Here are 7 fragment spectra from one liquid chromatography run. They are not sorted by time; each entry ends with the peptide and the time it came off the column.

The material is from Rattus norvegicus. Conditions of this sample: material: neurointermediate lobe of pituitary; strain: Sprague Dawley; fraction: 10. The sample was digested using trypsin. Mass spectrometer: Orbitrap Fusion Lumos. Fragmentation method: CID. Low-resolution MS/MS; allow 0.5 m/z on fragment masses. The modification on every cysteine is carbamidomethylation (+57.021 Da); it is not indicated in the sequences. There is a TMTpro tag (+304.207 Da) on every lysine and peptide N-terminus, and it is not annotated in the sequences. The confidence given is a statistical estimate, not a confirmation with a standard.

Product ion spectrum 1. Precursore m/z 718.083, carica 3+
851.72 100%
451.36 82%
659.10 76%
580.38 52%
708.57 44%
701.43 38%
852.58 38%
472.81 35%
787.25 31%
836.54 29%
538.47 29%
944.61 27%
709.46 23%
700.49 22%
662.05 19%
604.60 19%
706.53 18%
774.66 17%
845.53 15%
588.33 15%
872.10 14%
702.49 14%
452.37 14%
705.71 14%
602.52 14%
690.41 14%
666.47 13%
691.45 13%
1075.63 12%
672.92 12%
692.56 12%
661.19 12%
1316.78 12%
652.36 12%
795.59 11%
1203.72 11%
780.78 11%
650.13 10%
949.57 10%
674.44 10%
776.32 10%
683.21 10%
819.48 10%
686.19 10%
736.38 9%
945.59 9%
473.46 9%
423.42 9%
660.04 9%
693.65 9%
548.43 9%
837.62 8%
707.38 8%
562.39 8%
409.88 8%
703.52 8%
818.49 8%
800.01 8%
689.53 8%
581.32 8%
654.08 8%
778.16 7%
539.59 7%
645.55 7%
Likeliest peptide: GLELQVMQLQQEK [almost certain]
Fragment assignments: 851.72: b12²⁺, 451.36: y1, 659.10: b9²⁺, 580.38: y2, 708.57: y3, 472.81: b6²⁺, 787.25: b11²⁺, 836.54: y4, 538.47: b7²⁺, 944.61: b6, 709.46: y3 M+1, 845.53: b5, 452.37: y1 M+1, 602.52: b8²⁺, 690.41: y3-H2O, 1075.63: b7, 1316.78: b9, 1203.72: b8, 650.13: b9-H2O²⁺, 949.57: y5, 819.48: y4-NH3, 945.59: b6 M+1, 837.62: y4 M+1, 562.39: y2-H2O, 818.49: y4-H2O, 689.53: a4, 581.32: y2 M+1, 778.16: b11-H2O²⁺, 645.55: y8-H2O²⁺
Elution time: 98.4 minutes

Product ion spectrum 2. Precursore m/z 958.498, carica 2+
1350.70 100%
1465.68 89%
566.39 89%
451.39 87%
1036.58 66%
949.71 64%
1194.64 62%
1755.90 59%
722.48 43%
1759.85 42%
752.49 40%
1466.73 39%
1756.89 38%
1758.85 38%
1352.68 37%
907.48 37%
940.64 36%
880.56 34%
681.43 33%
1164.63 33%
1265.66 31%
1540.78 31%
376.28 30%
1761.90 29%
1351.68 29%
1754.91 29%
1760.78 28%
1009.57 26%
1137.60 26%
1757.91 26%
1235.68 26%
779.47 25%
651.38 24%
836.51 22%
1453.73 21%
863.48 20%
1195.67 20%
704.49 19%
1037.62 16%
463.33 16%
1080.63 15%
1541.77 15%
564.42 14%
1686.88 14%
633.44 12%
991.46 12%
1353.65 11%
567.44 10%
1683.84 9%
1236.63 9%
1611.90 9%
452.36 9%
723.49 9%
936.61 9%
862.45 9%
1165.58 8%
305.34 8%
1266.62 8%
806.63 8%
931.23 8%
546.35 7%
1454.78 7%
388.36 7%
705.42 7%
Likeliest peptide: ASTSAGGAEQADDK [almost certain]
Fragment assignments: 1350.70: b12, 1465.68: b13, 566.39: y2, 451.39: y1, 1036.58: b9, 949.71: parent-H2O²⁺, 1194.64: y9, 722.48: b5, 752.49: y4, 1466.73: b13 M+1, 1352.68: y11, 907.48: b8, 880.56: y5, 681.43: y3, 1164.63: b10, 1265.66: y10, 1540.78: y13, 376.28: b1, 1351.68: b12 M+1, 1009.57: y6, 1137.60: y8, 1235.68: b11, 779.47: b6, 651.38: b4, 836.51: b7, 1453.73: y12, 863.48: y5-NH3, 1195.67: y9 M+1, 704.49: b5-H2O, 1037.62: b9 M+1, 463.33: b2, 1080.63: y7, 1541.77: y13 M+1, 564.42: b3, 633.44: b4-H2O, 991.46: y6-H2O, 1353.65: y11 M+1, 567.44: y2 M+1, 1236.63: b11 M+1, 452.36: y1 M+1, 723.49: b5 M+1, 862.45: y5-H2O, 1165.58: b10 M+1, 1266.62: y10 M+1, 546.35: b3-H2O, 1454.78: y12 M+1
Elution time: 34.2 minutes

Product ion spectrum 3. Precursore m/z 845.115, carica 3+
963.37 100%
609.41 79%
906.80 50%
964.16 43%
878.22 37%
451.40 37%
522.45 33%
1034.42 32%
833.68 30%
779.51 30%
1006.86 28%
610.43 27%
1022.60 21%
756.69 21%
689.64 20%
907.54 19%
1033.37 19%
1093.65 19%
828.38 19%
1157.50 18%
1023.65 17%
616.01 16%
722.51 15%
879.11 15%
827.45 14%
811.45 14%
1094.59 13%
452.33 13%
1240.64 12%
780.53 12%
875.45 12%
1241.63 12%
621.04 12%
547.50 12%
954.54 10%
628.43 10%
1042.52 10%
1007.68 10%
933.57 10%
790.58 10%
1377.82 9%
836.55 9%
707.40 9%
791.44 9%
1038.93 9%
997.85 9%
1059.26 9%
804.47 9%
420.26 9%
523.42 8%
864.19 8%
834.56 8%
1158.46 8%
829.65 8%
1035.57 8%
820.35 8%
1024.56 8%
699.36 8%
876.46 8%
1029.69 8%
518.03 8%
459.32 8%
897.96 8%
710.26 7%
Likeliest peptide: DPMNLFAFGDVDGAGISAK [almost certain]
Fragment assignments: 963.37: b16²⁺, 609.41: y3, 906.80: b15²⁺, 878.22: b14²⁺, 451.40: y1, 522.45: y2, 833.68: b13-H2O²⁺, 779.51: y5, 1006.86: b17²⁺, 610.43: y3 M+1, 1022.60: y8 or b6, 756.69: y13²⁺ or b11²⁺, 907.54: y7, 1093.65: b7, 722.51: y4, 1094.59: b7 M+1, 452.33: y1 M+1, 1240.64: b8, 780.53: y5 M+1, 875.45: b5, 1241.63: b8 M+1, 420.26: b1, 523.42: y2 M+1, 876.46: b5 M+1
Elution time: 121.8 minutes

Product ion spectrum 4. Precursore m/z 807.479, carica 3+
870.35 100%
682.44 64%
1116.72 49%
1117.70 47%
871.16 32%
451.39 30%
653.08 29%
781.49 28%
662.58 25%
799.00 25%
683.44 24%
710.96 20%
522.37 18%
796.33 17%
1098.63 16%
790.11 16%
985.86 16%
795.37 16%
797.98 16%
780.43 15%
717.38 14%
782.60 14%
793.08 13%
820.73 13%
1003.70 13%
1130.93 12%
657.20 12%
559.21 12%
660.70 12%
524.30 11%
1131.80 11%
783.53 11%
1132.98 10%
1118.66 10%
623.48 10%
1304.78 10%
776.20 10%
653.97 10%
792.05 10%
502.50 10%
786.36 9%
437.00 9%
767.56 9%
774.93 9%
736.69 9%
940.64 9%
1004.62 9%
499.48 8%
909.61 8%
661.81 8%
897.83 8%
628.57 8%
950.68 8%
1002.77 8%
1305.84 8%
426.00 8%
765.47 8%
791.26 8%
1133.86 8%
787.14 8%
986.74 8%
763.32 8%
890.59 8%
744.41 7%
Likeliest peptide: LLQSSGLLPVAQQVCAK [almost certain]
Fragment assignments: 870.35: b14²⁺, 682.44: y3, 1116.72: b8, 451.39: y1, 653.08: y9²⁺, 781.49: y4, 683.44: y3 M+1, 522.37: y2, 985.86: b16²⁺, 782.60: y4 M+1, 820.73: b13²⁺, 1003.70: b7, 657.20: b10²⁺, 559.21: b8²⁺, 1304.78: y9, 1004.62: b7 M+1, 909.61: y5, 1305.84: y9 M+1, 890.59: b6
Elution time: 104.7 minutes

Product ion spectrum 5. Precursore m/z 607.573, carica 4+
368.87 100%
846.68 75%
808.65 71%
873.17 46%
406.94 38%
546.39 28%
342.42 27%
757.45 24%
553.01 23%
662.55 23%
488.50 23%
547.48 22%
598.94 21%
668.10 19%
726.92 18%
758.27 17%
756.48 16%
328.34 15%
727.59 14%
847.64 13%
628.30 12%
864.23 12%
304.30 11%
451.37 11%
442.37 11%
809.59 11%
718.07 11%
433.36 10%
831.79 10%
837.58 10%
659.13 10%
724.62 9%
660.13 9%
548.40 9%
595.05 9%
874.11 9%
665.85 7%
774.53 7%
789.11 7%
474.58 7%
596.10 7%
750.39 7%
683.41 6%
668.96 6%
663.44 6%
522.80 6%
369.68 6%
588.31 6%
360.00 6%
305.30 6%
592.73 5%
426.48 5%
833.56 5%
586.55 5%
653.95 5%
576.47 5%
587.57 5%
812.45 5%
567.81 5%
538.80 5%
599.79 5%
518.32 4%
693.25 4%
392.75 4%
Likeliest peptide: QLHEYETELEDERK [almost certain]
Fragment assignments: 368.87: y3²⁺, 846.68: b11²⁺, 808.65: y10²⁺, 873.17: y11²⁺, 406.94: b4²⁺, 546.39: b2, 342.42: b3²⁺, 553.01: b6²⁺, 662.55: y8²⁺, 488.50: b5²⁺, 668.10: b8²⁺, 726.92: y9²⁺, 628.30: y12³⁺, 304.30: y2²⁺, 451.37: y1, 433.36: b1 or y1-H2O, 837.58: b11-H2O²⁺, 724.62: b9²⁺, 789.11: b10²⁺, 683.41: b3, 833.56: y4-H2O, 812.45: b4, 518.32: a2
Elution time: 71.3 minutes

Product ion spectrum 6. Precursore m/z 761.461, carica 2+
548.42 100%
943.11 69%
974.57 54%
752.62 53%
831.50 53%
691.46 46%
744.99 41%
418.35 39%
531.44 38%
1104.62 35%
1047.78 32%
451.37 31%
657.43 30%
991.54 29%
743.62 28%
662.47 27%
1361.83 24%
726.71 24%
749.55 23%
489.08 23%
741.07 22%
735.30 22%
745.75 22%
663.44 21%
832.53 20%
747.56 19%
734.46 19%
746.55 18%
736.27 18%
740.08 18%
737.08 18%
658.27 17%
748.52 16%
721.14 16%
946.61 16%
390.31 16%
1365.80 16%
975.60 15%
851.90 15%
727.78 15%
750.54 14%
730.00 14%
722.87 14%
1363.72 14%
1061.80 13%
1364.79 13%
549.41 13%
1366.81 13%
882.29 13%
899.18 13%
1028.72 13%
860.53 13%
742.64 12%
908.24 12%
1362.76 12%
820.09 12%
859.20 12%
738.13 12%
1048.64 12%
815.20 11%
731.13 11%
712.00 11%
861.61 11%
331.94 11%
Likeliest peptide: IICPWPK [almost certain]
Fragment assignments: 548.42: y2, 974.57: b5, 752.62: parent-H2O²⁺, 831.50: y4, 691.46: b3, 418.35: b1, 531.44: b2, 1104.62: y6, 451.37: y1, 991.54: y5, 832.53: y4 M+1, 734.46: y3, 946.61: a5, 390.31: a1, 975.60: b5 M+1, 549.41: y2 M+1
Elution time: 91.0 minutes

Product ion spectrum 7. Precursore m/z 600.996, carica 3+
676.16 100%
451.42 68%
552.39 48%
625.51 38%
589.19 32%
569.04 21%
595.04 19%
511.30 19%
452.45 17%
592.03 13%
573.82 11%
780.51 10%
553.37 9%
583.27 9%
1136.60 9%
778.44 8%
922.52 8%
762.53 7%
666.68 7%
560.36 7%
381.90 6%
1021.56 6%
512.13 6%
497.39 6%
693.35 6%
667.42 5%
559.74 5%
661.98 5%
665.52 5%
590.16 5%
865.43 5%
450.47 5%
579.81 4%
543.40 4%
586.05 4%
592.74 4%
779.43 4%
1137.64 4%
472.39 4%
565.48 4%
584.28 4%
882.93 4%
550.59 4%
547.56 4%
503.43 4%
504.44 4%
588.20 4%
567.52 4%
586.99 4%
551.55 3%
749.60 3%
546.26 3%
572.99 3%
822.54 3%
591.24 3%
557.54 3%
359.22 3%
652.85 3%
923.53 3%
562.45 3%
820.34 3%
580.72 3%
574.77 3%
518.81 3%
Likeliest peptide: M[Oxidation]YYSGVDLTK [almost certain]
Fragment assignments: 676.16: b9²⁺, 451.42: y1, 552.39: y2, 625.51: b8²⁺, 569.04: b7²⁺, 595.04: parent-H2O³⁺, 511.30: b6²⁺, 452.45: y1 M+1, 780.51: y4, 553.37: y2 M+1, 1136.60: b7, 778.44: b3, 922.52: b5, 762.53: y4-H2O, 1021.56: b6, 665.52: y3, 865.43: b4, 779.43: b3 M+1, 1137.64: b7 M+1, 923.53: b5 M+1
Elution time: 81.3 minutes